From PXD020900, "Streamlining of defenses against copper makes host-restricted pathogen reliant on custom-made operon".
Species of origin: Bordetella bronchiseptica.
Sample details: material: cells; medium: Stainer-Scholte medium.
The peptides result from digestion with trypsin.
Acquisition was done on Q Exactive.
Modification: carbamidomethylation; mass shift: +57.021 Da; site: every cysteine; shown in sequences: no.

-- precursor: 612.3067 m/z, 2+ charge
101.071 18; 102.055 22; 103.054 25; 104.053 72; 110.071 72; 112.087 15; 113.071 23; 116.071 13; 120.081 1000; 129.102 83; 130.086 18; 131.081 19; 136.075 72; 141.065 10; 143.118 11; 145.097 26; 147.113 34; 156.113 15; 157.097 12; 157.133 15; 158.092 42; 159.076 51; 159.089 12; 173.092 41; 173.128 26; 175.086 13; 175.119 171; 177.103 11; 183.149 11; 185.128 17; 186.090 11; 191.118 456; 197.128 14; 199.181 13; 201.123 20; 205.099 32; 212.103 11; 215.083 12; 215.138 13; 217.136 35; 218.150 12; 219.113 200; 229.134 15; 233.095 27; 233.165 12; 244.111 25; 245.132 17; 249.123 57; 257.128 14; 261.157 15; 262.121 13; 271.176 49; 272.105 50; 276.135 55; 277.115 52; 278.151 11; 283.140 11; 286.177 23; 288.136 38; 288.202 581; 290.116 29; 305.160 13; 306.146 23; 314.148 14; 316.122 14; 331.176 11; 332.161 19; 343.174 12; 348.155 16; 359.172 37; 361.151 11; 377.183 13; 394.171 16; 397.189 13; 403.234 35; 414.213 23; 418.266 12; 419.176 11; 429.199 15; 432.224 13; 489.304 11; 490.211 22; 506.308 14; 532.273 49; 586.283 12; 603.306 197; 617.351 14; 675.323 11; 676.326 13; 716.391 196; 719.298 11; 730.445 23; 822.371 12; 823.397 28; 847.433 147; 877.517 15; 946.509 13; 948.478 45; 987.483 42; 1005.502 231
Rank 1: AFGTMLAEDIR
How sure: high
Next best: none found
PTMs: none
Molecular formula: C53H86N14O17S
Bond coverage: 9 of 10
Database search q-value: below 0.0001
Taxon: Bordetella bronchiseptica
Measured neutral mass: 1222.599 Da
Residues the ladder does not order: A1-F2
Annotation:
175.119,y1
288.202,y2
403.234,y3
532.273,y4
603.306,y5
716.391,y6
847.433,y7
948.478,y8
1005.502,y9
219.113,b2
276.135,b3
377.183,b4
158.092,y1-NH3
271.176,y2-NH3
586.283,y5-NH3
987.483,y9-H2O
359.172,b4-H2O
490.211,b5-H2O
191.118,a2
131.081,internal-GT-CO
141.065,internal-GT-H2O
157.133,internal-LA-CO
159.076,internal-GT
177.103,internal-FG-CO
185.128,internal-LA
205.099,internal-FG
215.083,internal-TM-H2O
217.136,internal-ML-CO
233.095,internal-TM
245.132,internal-ML
272.105,internal-GTM-H2O
288.136,internal-FGT-H2O
290.116,internal-GTM
306.146,internal-FGT
429.199,internal-LAED
102.055,immonium E
104.053,immonium M
112.087,immonium R-NH3
120.081,immonium F
Further peaks fit a co-eluting peptide: FEAFLQATVAK [z=2] - y1 147.113, y2 218.150, b2 277.115, b3 348.155, y4 418.266, y5 489.304, y7 730.445, y8 877.517